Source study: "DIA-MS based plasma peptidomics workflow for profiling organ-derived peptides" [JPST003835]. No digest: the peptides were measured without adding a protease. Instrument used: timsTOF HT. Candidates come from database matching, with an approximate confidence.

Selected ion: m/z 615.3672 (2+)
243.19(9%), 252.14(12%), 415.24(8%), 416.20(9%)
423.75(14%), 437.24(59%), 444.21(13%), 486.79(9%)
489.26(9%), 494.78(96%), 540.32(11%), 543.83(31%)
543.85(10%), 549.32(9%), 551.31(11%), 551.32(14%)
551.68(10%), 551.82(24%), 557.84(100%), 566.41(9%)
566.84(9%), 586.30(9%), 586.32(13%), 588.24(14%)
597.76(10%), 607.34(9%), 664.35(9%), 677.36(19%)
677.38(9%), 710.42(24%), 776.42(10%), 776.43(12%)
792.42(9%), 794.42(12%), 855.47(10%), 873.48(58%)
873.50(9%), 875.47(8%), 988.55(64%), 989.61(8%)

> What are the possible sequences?
KLPVKKQEYP [very high]

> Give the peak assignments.
557.84 = b9++ | 494.78 = y8++ | 988.55 = y8+ | 437.24 = y7-H2O++ | 873.48 = y7-H2O+ | 710.42 = internal PVKKQE | 551.31 = y9++ | 566.41 = b5+ | 792.42 = y6+ | 549.32 = b9-NH3++

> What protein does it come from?
Bile salt-activated lipase (Cel, Q64285), residues 291 to 300.

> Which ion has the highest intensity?
The signal at m/z 557.84 corresponds to b9++, namely the first 9 residues (KLPVKKQEY), charge 2+.

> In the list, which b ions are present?
b5 and b9.

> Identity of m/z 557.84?
m/z 557.84 is assigned as b9++, that is, the first 9 residues (KLPVKKQEY), charge 2+.